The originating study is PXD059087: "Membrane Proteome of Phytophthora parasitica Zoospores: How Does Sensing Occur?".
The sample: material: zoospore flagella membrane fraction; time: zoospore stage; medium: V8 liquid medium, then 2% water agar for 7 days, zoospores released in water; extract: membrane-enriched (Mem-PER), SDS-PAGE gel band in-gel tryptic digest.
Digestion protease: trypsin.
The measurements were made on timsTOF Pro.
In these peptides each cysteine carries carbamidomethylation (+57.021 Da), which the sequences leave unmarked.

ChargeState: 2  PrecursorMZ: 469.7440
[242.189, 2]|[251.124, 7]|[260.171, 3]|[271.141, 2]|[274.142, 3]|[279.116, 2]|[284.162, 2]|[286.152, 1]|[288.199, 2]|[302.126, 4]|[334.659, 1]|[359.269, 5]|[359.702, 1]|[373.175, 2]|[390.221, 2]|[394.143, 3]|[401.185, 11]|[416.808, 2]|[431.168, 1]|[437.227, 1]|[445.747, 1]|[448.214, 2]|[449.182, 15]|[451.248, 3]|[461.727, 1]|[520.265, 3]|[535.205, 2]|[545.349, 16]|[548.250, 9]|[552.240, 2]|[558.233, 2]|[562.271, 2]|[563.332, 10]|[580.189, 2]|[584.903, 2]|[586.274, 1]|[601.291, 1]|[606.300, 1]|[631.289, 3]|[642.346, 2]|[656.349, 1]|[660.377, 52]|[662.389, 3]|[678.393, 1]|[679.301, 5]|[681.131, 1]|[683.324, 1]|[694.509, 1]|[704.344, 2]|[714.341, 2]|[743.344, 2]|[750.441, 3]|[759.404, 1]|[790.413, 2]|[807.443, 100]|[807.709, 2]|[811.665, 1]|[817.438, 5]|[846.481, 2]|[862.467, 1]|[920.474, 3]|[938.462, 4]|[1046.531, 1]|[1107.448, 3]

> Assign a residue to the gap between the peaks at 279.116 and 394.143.
The gap comes to 115.027. The residue that fits is aspartate (D), residue mass 115.027.

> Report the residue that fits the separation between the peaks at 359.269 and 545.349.
Spacing 186.080 -> tryptophan (W), residue mass 186.079.

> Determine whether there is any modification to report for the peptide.
No, there is none to report.

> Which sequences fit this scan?
MFDWVIK
Confidence: high, 99%
Competing matches: nothing close

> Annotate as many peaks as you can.
y3+ +VIK 359.269
y4+ +W 545.349
y5+ +D 660.377
y6+ +F 807.443
b2+ +MF 279.116
b3+ +D 394.143
b5+ +WV 679.301
y2-H2O+ 242.189
y6-NH3+ 790.413
a2+ 251.124
int. DWV 401.185
int. FDW 449.182

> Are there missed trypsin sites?
Zero.

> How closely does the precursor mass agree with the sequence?
The calculated value is m/z 469.7439, and the resulting error is +0.3 ppm.

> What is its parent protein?
Myosin motor domain-containing protein (L916_09331, W2J0K3), residues 446 to 452; it is shared, with other genes numbering 2.

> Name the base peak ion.
m/z 807.443 is due to y6+, that is, the last 6 residues (FDWVIK), charge 1+.